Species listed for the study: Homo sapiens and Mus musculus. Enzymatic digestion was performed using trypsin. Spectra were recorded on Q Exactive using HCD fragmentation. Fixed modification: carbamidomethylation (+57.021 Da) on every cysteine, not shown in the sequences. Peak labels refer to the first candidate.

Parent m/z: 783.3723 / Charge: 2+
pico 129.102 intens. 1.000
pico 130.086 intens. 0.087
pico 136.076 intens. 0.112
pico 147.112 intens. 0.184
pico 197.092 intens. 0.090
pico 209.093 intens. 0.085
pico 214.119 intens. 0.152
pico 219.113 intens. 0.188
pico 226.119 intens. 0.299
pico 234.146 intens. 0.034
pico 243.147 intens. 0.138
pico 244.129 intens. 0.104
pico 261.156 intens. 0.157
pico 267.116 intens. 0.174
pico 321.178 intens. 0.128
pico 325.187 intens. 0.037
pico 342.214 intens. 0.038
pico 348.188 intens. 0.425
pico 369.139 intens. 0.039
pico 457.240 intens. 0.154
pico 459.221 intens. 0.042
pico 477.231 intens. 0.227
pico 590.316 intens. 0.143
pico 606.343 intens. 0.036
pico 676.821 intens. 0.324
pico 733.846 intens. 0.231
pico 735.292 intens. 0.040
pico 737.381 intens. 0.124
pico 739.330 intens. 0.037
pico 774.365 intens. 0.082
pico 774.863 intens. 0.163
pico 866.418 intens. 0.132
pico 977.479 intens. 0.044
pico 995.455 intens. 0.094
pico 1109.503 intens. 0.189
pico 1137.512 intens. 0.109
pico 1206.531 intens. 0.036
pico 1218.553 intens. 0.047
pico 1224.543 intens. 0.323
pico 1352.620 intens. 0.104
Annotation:
y1-H2O: 129.102
y1-NH3: 130.086
y1: 147.112
b2-NH3: 197.092
b2: 214.119
y2-H2O: 243.147
y2-NH3: 244.129
y2: 261.156
b3-NH3: 325.187
b3: 342.214
y3: 348.188
b4: 457.240
y4-H2O: 459.221
y4: 477.231
y5: 590.316
y11(2+): 676.821
y12(2+): 733.846
y6: 737.381
p-H2O(2+): 774.365
p-NH3(2+): 774.863
y7: 866.418
y8: 995.455
y9: 1109.503
y10-H2O: 1206.531
b10: 1218.553
y10: 1224.543
y11: 1352.620
First choice: VNKDNEEFLESNK
Confidence: probable
Modified residues: none; Mass error: -4.4 ppm; Backbone bonds with an ion: 12 of 12; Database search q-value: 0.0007; Order not fixed by the main ion series: none